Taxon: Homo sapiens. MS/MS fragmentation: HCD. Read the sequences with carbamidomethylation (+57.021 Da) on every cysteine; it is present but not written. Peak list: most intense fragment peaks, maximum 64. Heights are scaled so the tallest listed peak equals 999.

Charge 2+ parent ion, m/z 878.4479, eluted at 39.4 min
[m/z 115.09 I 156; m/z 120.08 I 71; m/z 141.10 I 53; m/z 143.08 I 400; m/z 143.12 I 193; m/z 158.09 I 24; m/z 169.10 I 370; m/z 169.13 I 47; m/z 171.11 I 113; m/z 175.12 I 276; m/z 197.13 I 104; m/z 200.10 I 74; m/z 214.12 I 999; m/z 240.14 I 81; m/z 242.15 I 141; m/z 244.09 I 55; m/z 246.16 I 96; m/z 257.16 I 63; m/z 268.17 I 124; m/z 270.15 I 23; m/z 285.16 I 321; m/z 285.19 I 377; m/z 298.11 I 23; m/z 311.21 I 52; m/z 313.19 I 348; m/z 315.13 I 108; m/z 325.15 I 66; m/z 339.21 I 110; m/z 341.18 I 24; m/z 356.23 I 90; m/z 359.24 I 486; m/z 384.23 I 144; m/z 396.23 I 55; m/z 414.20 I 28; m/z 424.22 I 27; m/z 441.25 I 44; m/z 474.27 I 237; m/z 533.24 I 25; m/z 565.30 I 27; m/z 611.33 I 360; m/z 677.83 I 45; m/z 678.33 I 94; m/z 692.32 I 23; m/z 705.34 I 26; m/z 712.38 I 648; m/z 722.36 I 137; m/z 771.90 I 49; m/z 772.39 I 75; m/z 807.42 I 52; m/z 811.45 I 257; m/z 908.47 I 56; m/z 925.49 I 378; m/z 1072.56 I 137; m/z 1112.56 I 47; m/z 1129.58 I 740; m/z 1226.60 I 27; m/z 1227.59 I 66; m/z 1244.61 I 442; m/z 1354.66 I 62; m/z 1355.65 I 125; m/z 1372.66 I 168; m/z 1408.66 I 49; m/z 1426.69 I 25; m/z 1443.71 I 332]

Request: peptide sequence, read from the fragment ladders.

The precursor m/z of 878.4479 at charge 2+ translates to a neutral mass of 1754.881 Da.

y series, read from the C-terminus, starting from water plus a proton (19.018):
y1 175.12: +156.10 = R
y2 246.16: +71.04 = A
y3 359.24: +113.08 = L/I
y4 474.27: +115.03 = D
y5 611.33: +137.06 = H
y6 712.38: +101.05 = T
y7 811.45: +99.07 = V
y8 925.49: +114.04 = N
y9 1072.56: +147.07 = F
y10 1129.58: +57.02 = G
y11 1244.61: +115.03 = D
y12 1372.66: +128.05 = Q
y13 1443.71: +71.05 = A
MH+ exceeds the last y ion by 312.18, corresponding to a stretch that the mass alone does not identify

b-ion series, N-terminus onward, starting at 1.007 (a proton):
b2 143.08: +142.07 = a gap consistent with A + A
b3 214.12: +71.04 = A
b4 313.19: +99.07 = V
b5 384.23: +71.04 = A

Partial sequence: [142.07]AVAQDGFNVTHDLAR. Mass does not tell L from I, so L stands for either.

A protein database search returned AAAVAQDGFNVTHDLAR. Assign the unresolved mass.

142.07 Da is AA, whose residues add up to 142.074.
Its calculated mass is 1754.870 Da, and the precursor gives 1754.881.

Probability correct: 99%
Annotation: 175.12 y1; 246.16 y2; 359.24 y3; 474.27 y4; 611.33 y5; 712.38 y6; 811.45 y7; 925.49 y8; 1072.56 y9; 1129.58 y10; 565.30 y10++; 1244.61 y11; 1372.66 y12; 1443.71 y13; 722.36 y13++; 771.90 y14++; 807.42 y15++; 143.08 b2; 214.12 b3; 313.19 b4; 384.23 b5; 158.09 y1-NH3; 908.47 y8-NH3; 1112.56 y10-NH3; 1226.60 y11-H2O; 1227.59 y11-NH3; 1354.66 y12-H2O; 1355.65 y12-NH3; 677.83 y12-H2O++; 1426.69 y13-NH3; 115.09 a2; 285.19 a4; 356.23 a5; 143.12 internal AV-CO; 171.11 internal AV; 200.10 internal AQ; 242.15 internal AAV; 244.09 internal QD; 315.13 internal AQD; 414.20 internal VAQD; 120.08 F immonium